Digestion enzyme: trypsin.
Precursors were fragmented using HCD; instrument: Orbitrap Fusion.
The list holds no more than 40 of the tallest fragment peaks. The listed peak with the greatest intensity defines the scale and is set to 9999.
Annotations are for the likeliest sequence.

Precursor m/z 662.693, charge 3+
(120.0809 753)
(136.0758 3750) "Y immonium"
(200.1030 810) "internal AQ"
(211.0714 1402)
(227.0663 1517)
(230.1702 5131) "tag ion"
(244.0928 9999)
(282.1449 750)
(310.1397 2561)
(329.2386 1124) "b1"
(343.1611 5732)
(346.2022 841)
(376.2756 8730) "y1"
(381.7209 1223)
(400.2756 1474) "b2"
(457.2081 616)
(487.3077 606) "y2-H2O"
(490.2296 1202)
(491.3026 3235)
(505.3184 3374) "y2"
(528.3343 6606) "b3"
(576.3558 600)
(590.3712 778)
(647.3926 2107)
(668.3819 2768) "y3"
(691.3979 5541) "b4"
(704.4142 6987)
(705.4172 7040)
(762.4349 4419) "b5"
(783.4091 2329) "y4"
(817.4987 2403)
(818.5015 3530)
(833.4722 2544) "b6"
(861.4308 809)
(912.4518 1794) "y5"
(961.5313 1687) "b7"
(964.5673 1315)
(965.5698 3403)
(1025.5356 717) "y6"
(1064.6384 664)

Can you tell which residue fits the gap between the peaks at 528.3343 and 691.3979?
The gap is 163.0636, which matches tyrosine (Y), residue mass 163.0633.

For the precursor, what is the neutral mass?
Mass (neutral) 1985.057 Da, computed as (m/z − 1.00728) × 3.

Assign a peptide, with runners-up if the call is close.
(tmt)-VAQYAAQLEDYEK(tmt), probability 99%

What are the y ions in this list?
y1, y2, y3, y4, y5 and y6.

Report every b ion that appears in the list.
b1, b2, b3, b4, b5, b6 and b7.

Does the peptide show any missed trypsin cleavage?
There are none.